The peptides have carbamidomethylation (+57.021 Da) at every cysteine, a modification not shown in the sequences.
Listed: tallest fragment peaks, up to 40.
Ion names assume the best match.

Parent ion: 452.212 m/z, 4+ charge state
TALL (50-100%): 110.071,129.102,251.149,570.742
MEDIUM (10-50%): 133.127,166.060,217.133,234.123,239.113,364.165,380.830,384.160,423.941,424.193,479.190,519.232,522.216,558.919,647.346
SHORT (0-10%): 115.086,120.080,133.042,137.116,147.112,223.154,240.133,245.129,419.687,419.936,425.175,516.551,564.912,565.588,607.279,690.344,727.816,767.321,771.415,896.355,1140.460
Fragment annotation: 147.112 = y1 +K | 364.165 = y3 +CG | 479.190 = y4 +D | 607.279 = y5 +K | 767.321 = y6 +C | 384.160 = y6++ | 896.355 = y7 +E | 522.216 = y8++ +F | 570.742 = y9++ +P | 380.830 = y9+++ | 727.816 = y12++ +GEK | 519.232 = y13+++ +T | 564.912 = y14+++ +H | 423.941 = y14++++ | 251.149 = b2 +IH | 129.102 = y1-H2O | 223.154 = a2 | 217.133 = internal PF-CO | 239.113 = internal HT | 245.129 = internal PF | 425.175 = internal HTGE | 110.071 = H immonium | 120.080 = F immonium | 133.042 = C(cam) immonium | 424.193 = y14++++ M+1
Proposed peptide: IHTGEKPFECKDCGK
ID confidence: secure, 99%
Chemical formula: C76H120N22O25S2; Theoretical neutral mass: 1804.8236 Da; Explained intensity: 75%; Backbone bonds with an ion: 11 of 14; Observed mass: 1804.819 Da

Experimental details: The material is from Homo sapiens. Sample details: extract: whole proteome; method: triplex SILAC (light/medium/heavy), basic reversed-phase fractionation, Q Exactive; silac mix: light lenalidomide 1 uM, medium lenalidomide 10 uM, heavy DMSO; fraction: 17. Dissociation method: HCD.